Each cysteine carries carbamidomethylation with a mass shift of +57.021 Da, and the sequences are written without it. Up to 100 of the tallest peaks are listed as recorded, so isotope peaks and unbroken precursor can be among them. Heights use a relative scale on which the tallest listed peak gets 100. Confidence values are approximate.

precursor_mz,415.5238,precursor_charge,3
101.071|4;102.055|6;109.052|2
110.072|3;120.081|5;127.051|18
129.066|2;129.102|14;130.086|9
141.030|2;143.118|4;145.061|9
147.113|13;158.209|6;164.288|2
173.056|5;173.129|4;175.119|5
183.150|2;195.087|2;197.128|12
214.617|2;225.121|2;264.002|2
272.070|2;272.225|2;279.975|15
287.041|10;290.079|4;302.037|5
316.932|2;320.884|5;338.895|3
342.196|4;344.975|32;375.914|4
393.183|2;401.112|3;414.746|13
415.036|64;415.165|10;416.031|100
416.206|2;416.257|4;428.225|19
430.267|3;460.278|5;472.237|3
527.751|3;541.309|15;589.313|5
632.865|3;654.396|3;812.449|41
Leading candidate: GDECELLGHSK 99%
Modifications: only the fixed ones
Molecular formula: C50H81N15O20S
Monoisotopic mass: 1243.5503 Da
Precursor mass error: -0.6 ppm
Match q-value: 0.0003
Species: Homo sapiens
Fragment ions: 102.055 is imm(E) | 110.072 is imm(H) | 129.102 is y_1-18 | 130.086 is y_1-17 | 145.061 is a_2 | 147.113 is y_1 | 173.056 is b_2 | 214.617 is y_4^2 | 428.225 is y_4 | 472.237 is y_8^2 | 527.751 is y_9-18^2 | 541.309 is y_5 | 654.396 is y_6

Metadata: The sample was taken from Homo sapiens. Conditions of this sample: strain: HEK293; material: nuclear extract; extract: biotinylated RNA oligonucleotide pull-down. The digest was prepared with trypsin. Instrument = Q Exactive. Fragment m/z values are singly charged equivalents where a charge could be assigned, and as recorded otherwise.